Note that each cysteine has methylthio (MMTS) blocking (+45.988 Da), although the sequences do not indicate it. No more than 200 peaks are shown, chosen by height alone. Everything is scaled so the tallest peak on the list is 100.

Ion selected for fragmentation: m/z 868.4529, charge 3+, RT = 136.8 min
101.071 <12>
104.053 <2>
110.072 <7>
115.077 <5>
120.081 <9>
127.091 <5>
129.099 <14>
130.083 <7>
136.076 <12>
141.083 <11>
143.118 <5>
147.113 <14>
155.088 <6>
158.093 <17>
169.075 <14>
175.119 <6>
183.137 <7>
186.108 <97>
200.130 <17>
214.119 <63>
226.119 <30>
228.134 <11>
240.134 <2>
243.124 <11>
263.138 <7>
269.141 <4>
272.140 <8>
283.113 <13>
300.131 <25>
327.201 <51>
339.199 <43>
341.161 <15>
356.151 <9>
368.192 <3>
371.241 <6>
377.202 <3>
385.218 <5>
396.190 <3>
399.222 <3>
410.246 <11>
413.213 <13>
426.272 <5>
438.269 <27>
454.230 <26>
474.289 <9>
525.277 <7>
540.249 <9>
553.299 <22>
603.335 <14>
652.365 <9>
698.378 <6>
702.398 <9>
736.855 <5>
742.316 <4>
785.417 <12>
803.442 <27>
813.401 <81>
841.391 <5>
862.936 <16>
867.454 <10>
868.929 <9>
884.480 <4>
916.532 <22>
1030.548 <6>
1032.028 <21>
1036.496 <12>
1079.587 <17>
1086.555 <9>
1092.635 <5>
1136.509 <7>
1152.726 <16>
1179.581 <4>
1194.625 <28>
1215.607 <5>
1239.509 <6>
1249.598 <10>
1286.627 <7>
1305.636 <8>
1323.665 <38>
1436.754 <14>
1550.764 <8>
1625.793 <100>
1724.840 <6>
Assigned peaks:
- 101.071: imm Q
- 104.053: imm M
- 110.072: imm H
- 130.083: y1-NH3+
- 147.113: y1+
- 214.119: b2+
- 327.201: b3+
- 339.199: internal PQL
- 377.202: y3+
- 426.272: b4+
- 438.269: internal PQLV
- 454.230: internal DPQL
- 698.378: y6+
- 785.417: y7+
- 813.401: y17++
- 862.936: y18++
- 884.480: y8+
- 1032.028: y21++
- 1086.555: y10+
- 1215.607: y11+
- 1286.627: y12+
- 1625.793: y17+
- 1724.840: y18+
Candidate sequences: {"NVLVDPQLVPGGGAAEMAVSHALTEK": "99%"}
Mods: none
Calculated monoisotopic mass: 2602.3425 Da
Backbone bonds with an ion: 14 of 25
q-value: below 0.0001
Protein: T-complex protein 1 subunit gamma (CCT3, A0A8V1ACX6)
Position in protein: 400-425
Taxon: Gallus gallus
Measured neutral mass: 2602.337 Da
Order not fixed by the main ion series: N1-V2, P6-L8, P10-A14, M17-A18, H21-L23, T24-E25
Looks chimeric with: NANLEDYLTVEDLVK, 2+, precursor 868.44. Ions: b3+ 300.131, b4+ 413.213, y4+ 474.289, y5+ 603.335, y6+ 702.398, y8+ 916.532, y10+ 1194.625, y11+ 1323.665, y12+ 1436.754

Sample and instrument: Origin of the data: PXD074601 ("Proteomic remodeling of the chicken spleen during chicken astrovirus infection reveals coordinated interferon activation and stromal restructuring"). This one is from Gallus gallus. Conditions of this sample: strain: specific-pathogen-free White Leghorn; material: spleen; time: 4 days post-infection. Peptides were generated by digestion with trypsin. Spectrometer: Q Exactive.